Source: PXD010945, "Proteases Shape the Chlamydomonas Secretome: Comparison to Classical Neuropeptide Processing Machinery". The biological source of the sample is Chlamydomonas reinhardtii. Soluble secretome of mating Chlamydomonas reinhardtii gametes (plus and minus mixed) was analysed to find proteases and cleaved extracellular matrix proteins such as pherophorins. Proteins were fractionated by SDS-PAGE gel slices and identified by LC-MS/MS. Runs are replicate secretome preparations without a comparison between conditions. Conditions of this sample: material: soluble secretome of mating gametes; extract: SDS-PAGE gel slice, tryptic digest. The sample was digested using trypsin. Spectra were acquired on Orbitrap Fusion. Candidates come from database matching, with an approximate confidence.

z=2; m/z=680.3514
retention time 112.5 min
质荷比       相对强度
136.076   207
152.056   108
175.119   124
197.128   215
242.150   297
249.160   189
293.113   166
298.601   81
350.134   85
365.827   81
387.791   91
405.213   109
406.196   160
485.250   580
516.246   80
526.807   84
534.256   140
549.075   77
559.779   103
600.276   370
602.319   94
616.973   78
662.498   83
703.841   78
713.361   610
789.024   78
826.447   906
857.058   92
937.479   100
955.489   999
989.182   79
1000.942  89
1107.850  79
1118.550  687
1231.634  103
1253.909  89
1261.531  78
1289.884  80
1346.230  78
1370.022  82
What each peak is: 175.119 is y1+ +R, 485.250 is y3+ +FY, 600.276 is y4+ +D, 713.361 is y5+ +I, 826.447 is y6+ +I, 955.489 is y7+ +E, 1118.550 is y8+ +Y, 559.779 is y8++, 1231.634 is y9+ +L, 242.150 is b3+ +GAL, 405.213 is b4+ +Y, 534.256 is b5+ +E, 937.479 is y7-H2O+, 516.246 is b5-H2O+, 293.113 is int YE, 406.196 is int LYE, 136.076 is imm Y
Candidate peptides:
- GALYEIIDFYR, 99%
Modified residues: none | Chemical formula: C65H94N14O18 | Bond coverage: 8 of 10 | From protein: CoA carboxyltransferase N-terminal domain-containing protein (CHLRE_12g484000v5, A0A2K3D1L8) | Location: 314-324 | Taxon: Chlamydomonas reinhardtii | Residues the ladder does not order: G1-A2, F9-Y10